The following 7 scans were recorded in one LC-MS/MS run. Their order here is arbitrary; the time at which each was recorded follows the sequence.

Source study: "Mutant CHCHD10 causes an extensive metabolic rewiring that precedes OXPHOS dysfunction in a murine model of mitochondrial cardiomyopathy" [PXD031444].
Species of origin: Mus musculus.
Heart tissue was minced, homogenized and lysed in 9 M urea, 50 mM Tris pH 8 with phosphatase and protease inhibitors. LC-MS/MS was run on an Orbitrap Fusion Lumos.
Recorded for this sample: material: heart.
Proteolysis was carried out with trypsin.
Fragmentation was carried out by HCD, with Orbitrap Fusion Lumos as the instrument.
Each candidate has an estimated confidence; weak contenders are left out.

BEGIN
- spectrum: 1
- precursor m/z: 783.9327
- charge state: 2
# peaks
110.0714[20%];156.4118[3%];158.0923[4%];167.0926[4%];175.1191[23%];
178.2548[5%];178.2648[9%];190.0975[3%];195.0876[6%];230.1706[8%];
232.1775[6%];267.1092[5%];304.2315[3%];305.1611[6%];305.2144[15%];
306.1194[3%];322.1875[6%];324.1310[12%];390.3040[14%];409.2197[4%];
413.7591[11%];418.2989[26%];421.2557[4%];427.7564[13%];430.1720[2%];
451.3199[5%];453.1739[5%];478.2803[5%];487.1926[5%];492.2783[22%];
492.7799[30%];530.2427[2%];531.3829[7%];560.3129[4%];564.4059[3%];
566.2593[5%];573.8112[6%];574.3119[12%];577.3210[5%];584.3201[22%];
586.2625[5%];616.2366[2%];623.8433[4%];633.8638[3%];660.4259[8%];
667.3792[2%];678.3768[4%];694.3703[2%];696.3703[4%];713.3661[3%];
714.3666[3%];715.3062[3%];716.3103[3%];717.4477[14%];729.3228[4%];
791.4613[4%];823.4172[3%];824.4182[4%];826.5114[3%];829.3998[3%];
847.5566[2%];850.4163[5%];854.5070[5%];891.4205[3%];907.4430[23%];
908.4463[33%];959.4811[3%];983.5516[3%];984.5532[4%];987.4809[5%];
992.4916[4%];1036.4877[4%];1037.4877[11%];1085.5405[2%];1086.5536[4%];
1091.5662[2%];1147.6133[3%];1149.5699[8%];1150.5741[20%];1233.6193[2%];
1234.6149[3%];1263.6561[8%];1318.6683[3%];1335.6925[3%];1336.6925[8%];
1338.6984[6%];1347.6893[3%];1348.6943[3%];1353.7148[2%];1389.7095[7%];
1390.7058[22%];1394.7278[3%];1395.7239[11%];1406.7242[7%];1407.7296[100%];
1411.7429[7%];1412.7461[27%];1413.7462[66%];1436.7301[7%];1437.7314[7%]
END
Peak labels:
m/z 175.1191: y1
m/z 322.1875: y2
m/z 421.2557: y3
m/z 584.3201: y4
m/z 713.3661: y5
m/z 850.4163: y6
m/z 907.4430: y7
m/z 1036.4877: y8
m/z 1149.5699: y9
m/z 418.2989: b1
m/z 531.3829: b2
m/z 660.4259: b3
m/z 717.4477: b4
m/z 854.5070: b5
m/z 427.7564: b5^2+
m/z 983.5516: b6
m/z 492.2783: b6^2+
m/z 573.8112: b7^2+
m/z 158.0923: y1-17
m/z 305.1611: y2-17
m/z 390.3040: a1
m/z 826.5114: a5
m/z 306.1194: internal-EGH-18
m/z 324.1310: internal-EGH
m/z 430.1720: internal-HEY
m/z 453.1739: internal-EGHE
m/z 487.1926: internal-GHEY
m/z 110.0714: imm. H
m/z 305.2144: cleaved tag
Best match: [TMTpro]-LLEGHEYVFR
Match confidence: 99%
Retention time: 57.1 min

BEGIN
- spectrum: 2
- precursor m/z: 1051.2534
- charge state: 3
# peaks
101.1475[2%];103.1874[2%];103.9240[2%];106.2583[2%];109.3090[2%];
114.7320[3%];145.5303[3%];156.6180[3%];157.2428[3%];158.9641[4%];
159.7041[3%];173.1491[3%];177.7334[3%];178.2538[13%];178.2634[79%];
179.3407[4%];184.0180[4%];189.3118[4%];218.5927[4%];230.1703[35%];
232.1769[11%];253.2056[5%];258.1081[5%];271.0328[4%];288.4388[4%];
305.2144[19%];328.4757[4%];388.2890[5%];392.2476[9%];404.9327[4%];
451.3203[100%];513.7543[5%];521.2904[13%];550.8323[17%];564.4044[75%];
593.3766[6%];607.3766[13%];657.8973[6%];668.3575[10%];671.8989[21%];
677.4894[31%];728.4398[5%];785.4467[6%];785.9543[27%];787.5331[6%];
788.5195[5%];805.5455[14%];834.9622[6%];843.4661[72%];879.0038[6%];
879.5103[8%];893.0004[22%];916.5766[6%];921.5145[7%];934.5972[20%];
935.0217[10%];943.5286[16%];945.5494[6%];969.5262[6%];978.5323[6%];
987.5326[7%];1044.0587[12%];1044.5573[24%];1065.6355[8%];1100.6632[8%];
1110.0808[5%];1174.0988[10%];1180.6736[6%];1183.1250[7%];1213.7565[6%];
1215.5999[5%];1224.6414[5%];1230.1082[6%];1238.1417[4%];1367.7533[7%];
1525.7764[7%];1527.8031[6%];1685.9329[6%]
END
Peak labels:
m/z 451.3203: y1
m/z 564.4044: y2
m/z 677.4894: y3
m/z 805.5455: y4
m/z 934.5972: y5
m/z 1065.6355: y6
m/z 1367.7533: y9
m/z 392.2476: b1
m/z 521.2904: b2
m/z 668.3575: b3
m/z 1100.6632: b4
m/z 550.8323: b4^2+
m/z 1213.7565: b5
m/z 607.3766: b5^2+
m/z 671.8989: b6^2+
m/z 728.4398: b7^2+
m/z 785.9543: b8^2+
m/z 1685.9329: b9
m/z 843.4661: b9^2+
m/z 893.0004: b10^2+
m/z 943.5286: b11^2+
m/z 1044.0587: b13^2+
m/z 1174.0988: b15^2+
m/z 1238.1417: b16^2+
m/z 787.5331: y4-18
m/z 788.5195: y4-17
m/z 916.5766: y5-18
m/z 834.9622: b9-17^2+
m/z 935.0217: b11-17^2+
m/z 978.5323: b12-17^2+
m/z 258.1081: internal-EQ
m/z 305.2144: cleaved tag
m/z 1044.5573: b13^2+ isotope
Best match: [TMTpro]-SEFK[TMTpro]LELDDVTSNMEQIIK[TMTpro]
Match confidence: 99%
Retention time: 109.4 min

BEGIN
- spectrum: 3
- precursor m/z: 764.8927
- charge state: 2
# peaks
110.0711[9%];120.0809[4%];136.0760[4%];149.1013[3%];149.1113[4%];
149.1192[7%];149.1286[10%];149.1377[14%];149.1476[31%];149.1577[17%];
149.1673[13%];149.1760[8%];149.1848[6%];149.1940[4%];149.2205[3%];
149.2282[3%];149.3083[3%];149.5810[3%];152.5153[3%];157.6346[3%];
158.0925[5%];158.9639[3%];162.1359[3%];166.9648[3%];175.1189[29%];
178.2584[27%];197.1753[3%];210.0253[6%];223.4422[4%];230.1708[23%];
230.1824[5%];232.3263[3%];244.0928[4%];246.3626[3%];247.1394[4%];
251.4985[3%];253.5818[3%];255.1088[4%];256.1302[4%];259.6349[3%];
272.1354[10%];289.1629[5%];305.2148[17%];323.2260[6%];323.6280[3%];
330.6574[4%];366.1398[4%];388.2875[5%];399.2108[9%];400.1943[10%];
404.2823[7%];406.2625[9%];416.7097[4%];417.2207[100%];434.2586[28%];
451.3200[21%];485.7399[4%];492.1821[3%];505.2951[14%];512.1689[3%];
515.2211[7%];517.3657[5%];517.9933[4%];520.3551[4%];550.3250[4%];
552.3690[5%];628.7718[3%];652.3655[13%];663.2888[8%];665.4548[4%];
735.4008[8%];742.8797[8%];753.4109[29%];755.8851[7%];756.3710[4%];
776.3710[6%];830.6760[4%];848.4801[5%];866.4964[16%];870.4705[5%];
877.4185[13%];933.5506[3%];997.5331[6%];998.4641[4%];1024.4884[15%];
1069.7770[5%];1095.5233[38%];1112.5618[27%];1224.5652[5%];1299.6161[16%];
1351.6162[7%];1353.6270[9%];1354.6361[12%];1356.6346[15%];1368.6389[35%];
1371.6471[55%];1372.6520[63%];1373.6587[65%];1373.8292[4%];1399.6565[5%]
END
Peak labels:
m/z 175.1189: y1
m/z 289.1629: y2
m/z 417.2207: y3
m/z 663.2888: y5
m/z 776.3710: y6
m/z 877.4185: y7
m/z 1024.4884: y8
m/z 1095.5233: y9
m/z 434.2586: b1
m/z 505.2951: b2
m/z 652.3655: b3
m/z 753.4109: b4
m/z 866.4964: b5
m/z 997.5331: b6
m/z 1112.5618: b7
m/z 158.0925: y1-17
m/z 272.1354: y2-17
m/z 399.2108: y3-18
m/z 400.1943: y3-17
m/z 515.2211: y4-17
m/z 735.4008: b4-18
m/z 848.4801: b5-18
m/z 406.2625: a1
m/z 755.8851: p-18^2+
m/z 756.3710: p-17^2+
m/z 120.0809: imm. F
m/z 305.2148: cleaved tag
Best match: [TMTpro]-EAFTIMDQNR
Match confidence: 99%
Retention time: 54.0 min

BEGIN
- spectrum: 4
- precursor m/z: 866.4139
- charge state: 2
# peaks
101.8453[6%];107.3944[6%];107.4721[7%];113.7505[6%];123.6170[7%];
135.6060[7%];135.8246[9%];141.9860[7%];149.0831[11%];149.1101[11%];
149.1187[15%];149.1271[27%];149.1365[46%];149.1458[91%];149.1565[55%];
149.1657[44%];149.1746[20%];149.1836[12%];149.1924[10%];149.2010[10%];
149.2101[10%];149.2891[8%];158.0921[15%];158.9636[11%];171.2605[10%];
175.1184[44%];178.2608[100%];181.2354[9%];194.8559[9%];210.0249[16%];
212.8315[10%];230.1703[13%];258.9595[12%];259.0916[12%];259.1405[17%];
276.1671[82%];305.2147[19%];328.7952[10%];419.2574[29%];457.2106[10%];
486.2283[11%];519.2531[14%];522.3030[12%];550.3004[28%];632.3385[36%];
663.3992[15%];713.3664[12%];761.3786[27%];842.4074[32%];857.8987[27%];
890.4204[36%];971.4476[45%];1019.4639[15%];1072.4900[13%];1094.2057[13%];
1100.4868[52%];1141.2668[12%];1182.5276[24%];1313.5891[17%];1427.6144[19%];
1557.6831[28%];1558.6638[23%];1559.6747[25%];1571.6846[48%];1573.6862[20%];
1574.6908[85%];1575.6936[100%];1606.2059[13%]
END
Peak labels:
m/z 175.1184: y1
m/z 276.1671: y2
m/z 519.2531: y4
m/z 632.3385: y5
m/z 761.3786: y6
m/z 890.4204: y7
m/z 1019.4639: y8
m/z 1182.5276: y9
m/z 419.2574: b1
m/z 550.3004: b2
m/z 713.3664: b3
m/z 842.4074: b4
m/z 971.4476: b5
m/z 1100.4868: b6
m/z 158.0921: y1-17
m/z 259.1405: y2-17
m/z 522.3030: a2
m/z 1072.4900: a6
m/z 857.8987: p-17^2+
m/z 305.2147: cleaved tag
Best match: [TMTpro]-NMYEEEINETR
Match confidence: 99%
Retention time: 38.6 min

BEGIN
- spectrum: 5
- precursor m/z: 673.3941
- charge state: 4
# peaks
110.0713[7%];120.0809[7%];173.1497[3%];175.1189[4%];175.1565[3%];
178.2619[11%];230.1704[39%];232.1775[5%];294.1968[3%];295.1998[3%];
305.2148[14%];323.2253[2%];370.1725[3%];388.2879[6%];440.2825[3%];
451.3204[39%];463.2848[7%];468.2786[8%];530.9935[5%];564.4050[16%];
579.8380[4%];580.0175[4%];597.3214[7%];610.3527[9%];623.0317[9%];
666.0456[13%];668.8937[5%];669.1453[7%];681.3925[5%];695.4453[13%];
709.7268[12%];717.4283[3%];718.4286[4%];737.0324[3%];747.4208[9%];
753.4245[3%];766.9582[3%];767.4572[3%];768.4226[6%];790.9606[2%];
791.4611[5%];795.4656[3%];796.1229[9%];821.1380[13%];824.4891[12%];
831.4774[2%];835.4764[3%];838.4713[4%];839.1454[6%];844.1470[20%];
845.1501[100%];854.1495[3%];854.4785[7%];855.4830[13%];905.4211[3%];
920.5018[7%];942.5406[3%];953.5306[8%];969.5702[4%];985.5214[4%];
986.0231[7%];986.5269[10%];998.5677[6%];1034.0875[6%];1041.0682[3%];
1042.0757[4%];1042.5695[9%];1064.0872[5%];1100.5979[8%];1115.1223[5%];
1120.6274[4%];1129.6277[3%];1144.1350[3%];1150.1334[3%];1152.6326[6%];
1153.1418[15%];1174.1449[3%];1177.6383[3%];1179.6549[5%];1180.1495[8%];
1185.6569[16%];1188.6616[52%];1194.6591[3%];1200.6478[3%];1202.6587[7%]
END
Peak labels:
m/z 451.3204: y1
m/z 564.4050: y2
m/z 695.4453: y3
m/z 824.4891: y4
m/z 953.5306: y5
m/z 1100.5979: y6
m/z 766.9582: y7^2+
m/z 831.4774: y8^2+
m/z 468.2786: b1
m/z 597.3214: b2
m/z 579.8380: b4^2+
m/z 530.9935: b5^3+
m/z 580.0175: b6^3+
m/z 623.0317: b7^3+
m/z 998.5677: b8^2+
m/z 666.0456: b8^3+
m/z 1064.0872: b9^2+
m/z 709.7268: b9^3+
m/z 1120.6274: b10^2+
m/z 747.4208: b10^3+
m/z 440.2825: a1
m/z 668.8937: p-18^4+
m/z 669.1453: p-17^4+
m/z 120.0809: imm. F
m/z 305.2148: cleaved tag
m/z 767.4572: y7^2+ isotope
Best match: [TMTpro]-YEK[TMTpro]EK[TMTpro]FEEMIK[TMTpro]
Match confidence: 99%
Retention time: 66.1 min

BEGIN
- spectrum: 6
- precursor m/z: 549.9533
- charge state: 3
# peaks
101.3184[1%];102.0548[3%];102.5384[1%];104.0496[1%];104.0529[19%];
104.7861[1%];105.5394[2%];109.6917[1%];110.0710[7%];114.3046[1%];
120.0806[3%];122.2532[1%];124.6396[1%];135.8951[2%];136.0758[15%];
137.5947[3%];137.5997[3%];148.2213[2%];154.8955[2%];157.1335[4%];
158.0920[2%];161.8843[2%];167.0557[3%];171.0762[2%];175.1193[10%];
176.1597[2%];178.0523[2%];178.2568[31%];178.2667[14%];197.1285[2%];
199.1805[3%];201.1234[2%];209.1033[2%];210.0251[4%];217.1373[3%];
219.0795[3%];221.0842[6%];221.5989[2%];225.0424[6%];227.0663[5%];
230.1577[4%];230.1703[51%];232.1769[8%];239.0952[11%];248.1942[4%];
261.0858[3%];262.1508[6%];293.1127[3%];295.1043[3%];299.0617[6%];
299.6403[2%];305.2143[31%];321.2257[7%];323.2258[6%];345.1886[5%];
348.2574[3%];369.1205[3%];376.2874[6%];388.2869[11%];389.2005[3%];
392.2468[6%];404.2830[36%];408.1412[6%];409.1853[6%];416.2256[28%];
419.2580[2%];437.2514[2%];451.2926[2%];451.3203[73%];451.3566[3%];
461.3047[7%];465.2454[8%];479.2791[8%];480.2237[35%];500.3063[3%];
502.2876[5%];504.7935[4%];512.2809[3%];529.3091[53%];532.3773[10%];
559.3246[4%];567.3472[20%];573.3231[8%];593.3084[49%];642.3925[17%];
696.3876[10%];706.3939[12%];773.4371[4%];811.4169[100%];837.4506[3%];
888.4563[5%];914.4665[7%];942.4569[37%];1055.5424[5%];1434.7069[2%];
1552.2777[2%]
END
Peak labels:
m/z 175.1193: y1
m/z 262.1508: y2
m/z 409.1853: y3
m/z 480.2237: y4
m/z 593.3084: y5
m/z 706.3939: y6
m/z 404.2830: b1
m/z 567.3472: b2
m/z 696.3876: b3
m/z 811.4169: b4
m/z 942.4569: b5
m/z 1055.5424: b6
m/z 158.0920: y1-17
m/z 416.2256: y4-64
m/z 529.3091: y5-64
m/z 642.3925: y6-64
m/z 345.1886: y6-17^2+
m/z 773.4371: y7-64
m/z 888.4563: y8-64
m/z 376.2874: a1
m/z 914.4665: a5
m/z 408.1412: internal-YED
m/z 102.0548: imm. E
m/z 104.0529: imm. M
m/z 136.0758: imm. Y
m/z 305.2143: cleaved tag
Best match: [TMTpro]-VYEDMILAM[Oxidation]SR
Match confidence: 99%
Retention time: 67.6 min

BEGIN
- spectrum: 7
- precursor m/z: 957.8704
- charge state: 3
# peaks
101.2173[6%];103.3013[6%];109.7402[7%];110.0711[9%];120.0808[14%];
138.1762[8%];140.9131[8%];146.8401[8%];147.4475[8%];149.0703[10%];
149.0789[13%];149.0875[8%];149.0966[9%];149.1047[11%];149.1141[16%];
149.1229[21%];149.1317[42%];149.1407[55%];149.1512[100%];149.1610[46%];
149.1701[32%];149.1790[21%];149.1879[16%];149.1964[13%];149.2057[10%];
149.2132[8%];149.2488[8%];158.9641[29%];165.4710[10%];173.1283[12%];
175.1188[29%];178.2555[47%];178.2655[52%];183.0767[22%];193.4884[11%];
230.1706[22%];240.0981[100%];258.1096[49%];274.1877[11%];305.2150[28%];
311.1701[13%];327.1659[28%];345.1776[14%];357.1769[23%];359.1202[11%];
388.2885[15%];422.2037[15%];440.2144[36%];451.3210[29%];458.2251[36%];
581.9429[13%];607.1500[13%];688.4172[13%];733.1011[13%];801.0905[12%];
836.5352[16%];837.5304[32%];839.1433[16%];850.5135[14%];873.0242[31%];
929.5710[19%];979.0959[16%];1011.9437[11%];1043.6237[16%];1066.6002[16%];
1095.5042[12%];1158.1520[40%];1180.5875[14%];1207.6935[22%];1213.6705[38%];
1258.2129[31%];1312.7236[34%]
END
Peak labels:
m/z 175.1188: y1
m/z 274.1877: y2
m/z 837.5304: y4
m/z 1066.6002: y6
m/z 1213.6705: y7
m/z 873.0242: y9^2+
m/z 929.5710: y10^2+
m/z 979.0959: y11^2+
m/z 1043.6237: y12^2+
m/z 1158.1520: y14^2+
m/z 1207.6935: y15^2+
m/z 1258.2129: y16^2+
m/z 258.1096: b3
m/z 357.1769: b4
m/z 458.2251: b5
m/z 183.0767: b2-18
m/z 240.0981: b3-18
m/z 440.2144: b5-18
m/z 345.1776: internal-SGVT
m/z 359.1202: internal-NDE
m/z 120.0808: imm. F
m/z 305.2150: cleaved tag
Best match: [Acetyl]-ASGVTVNDEVIK[TMTpro]VFNDMK[TMTpro]VR
Match confidence: 99%
Retention time: 99.9 min